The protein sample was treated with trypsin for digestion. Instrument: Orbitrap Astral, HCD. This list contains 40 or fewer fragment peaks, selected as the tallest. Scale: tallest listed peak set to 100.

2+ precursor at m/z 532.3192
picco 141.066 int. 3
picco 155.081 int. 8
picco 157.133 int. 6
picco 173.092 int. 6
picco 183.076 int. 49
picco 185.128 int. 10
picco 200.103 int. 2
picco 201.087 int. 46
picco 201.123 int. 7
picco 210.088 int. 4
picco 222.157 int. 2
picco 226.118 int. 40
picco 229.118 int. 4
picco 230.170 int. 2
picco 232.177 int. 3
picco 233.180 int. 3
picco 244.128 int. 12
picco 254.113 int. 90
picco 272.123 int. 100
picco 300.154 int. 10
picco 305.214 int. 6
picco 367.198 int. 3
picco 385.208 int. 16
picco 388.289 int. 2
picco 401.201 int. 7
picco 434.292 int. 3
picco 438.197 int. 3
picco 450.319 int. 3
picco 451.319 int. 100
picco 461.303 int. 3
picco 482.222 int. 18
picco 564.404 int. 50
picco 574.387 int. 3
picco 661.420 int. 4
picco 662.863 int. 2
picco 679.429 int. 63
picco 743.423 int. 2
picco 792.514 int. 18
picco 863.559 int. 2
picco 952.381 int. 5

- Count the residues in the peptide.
  7 residues.

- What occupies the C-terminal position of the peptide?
  Lysine, written K.

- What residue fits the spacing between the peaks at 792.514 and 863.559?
  Gap: 71.045 | Match: alanine (A) | Residue mass: 71.037

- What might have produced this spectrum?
  (ac)-GTALDIK(tmtpro) [0.99]

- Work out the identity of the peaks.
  {"157.133": "AL-CO internal", "173.092": "a2", "183.076": "b2-H2O", "185.128": "AL internal", "201.087": "b2", "201.123": "LD-CO internal", "229.118": "LD internal", "244.128": "a3", "254.113": "b3-H2O", "272.123": "b3", "300.154": "ALD internal", "305.214": "tag ion", "367.198": "b4-H2O", "385.208": "b4", "401.201": "TALD internal", "434.292": "y1-NH3", "451.319": "y1", "482.222": "b5-H2O", "564.404": "y2", "661.420": "y3-H2O", "679.429": "y3", "792.514": "y4", "863.559": "y5"}

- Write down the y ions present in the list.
  y1, y2, y3, y4 and y5.

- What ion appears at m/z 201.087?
  Assignment for m/z 201.087: b2, i.e. the first 2 residues (GT), charge 1+.

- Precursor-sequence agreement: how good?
  From the calculated m/z, 532.3196, an error of -0.7 ppm follows.